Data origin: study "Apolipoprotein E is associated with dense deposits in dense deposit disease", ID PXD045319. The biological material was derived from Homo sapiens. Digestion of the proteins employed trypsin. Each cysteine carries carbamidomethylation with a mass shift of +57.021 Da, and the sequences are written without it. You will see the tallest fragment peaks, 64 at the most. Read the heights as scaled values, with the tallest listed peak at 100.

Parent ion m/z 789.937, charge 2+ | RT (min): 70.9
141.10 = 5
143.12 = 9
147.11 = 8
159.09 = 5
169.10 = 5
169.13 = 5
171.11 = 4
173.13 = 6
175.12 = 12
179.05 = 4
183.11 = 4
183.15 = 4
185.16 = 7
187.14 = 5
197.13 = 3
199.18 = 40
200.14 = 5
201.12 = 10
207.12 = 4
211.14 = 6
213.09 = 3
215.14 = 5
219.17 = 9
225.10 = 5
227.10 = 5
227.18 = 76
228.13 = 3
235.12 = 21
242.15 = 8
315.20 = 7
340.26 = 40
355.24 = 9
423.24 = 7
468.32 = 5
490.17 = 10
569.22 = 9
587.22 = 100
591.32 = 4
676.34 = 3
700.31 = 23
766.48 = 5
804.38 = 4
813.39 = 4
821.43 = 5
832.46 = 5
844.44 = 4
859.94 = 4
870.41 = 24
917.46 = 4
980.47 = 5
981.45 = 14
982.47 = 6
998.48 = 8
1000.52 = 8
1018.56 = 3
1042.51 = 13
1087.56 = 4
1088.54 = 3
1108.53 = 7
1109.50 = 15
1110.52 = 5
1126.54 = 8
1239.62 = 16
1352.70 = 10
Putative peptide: LLLLQQGLLPHSSC
Estimated confidence: 0.99
Modifications: only the fixed ones | Chemical formula: C70H119N19O20S | Theoretical neutral mass: 1577.8599 Da | Bonds covered: 10 of 13 | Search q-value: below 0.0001 | From protein: Tyrosine-protein kinase receptor TYRO3 (TYRO3, Q06418) | Protein's organism: Homo sapiens | Measured neutral mass: 1577.859 Da
Peak labels:
ion	m/z
y5	587.22
b2	227.18
a2	199.18
b3	340.26
y8	870.41
y6	700.31
int PH	235.12
y11	1239.62
y10-NH3	1109.50
y9-NH3	981.45
y4	490.17
y12	1352.70
int GL-CO	143.12
int LLQ	355.24
y5-H2O	569.22
y9	998.48
int LQ	242.15
y10	1126.54
y10-H2O	1108.53
int LP	211.14
int LLLQ	468.32
int HS	225.10
y9-H2O	980.47
b7	766.48
y7	813.39
int GL	171.11
int LP-CO	183.15
int PH-CO	207.12
y1	179.05